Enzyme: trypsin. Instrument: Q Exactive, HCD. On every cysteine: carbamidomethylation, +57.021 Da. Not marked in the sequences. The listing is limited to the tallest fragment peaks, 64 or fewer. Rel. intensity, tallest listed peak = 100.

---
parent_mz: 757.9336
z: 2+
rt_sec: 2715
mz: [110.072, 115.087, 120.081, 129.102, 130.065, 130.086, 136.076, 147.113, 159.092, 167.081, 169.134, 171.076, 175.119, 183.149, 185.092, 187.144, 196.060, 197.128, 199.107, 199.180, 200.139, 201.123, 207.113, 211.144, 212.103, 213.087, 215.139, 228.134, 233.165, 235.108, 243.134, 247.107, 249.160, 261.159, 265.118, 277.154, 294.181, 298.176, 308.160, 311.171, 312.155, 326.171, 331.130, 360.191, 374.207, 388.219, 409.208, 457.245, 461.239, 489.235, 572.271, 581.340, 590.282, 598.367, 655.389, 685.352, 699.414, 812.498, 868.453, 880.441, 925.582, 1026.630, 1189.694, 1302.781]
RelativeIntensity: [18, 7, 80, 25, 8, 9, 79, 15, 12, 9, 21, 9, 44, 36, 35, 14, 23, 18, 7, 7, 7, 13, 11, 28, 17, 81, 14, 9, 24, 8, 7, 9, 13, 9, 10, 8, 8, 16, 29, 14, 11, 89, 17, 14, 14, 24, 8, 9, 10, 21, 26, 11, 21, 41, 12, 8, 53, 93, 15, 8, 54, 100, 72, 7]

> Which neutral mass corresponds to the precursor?
It is 1513.853 Da, since (m/z − 1.00728) × 2 gives that value.

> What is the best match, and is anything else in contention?
DPIYTIITPNVLR, probability 0.99

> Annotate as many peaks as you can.
imm(Y) = 136.076, y1 = 175.119, int. PI-CO = 183.149, a2 = 185.092, int. TI-CO = 187.144, int. TI-H2O = 197.128, int. TP = 199.107, int. PI = 211.144, int. PN = 212.103, b2 = 213.087, int. TI = 215.139, int. YT-H2O = 247.107, int. IY-CO = 249.160, int. YT = 265.118, int. IY = 277.154, a3 = 298.176, b3-H2O = 308.160, int. PNV = 311.171, b3 = 326.171, int. PIY = 374.207, a4 = 461.239, b4 = 489.235, b5-H2O = 572.271, y5-NH3 = 581.340, b5 = 590.282, y5 = 598.367, b6-H2O = 685.352, y6 = 699.414, y7 = 812.498, y8 = 925.582, y9 = 1026.630, y10 = 1189.694, y11 = 1302.781

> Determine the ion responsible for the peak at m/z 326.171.
Identity of m/z 326.171: b3 - the first 3 residues (DPI), charge 1+.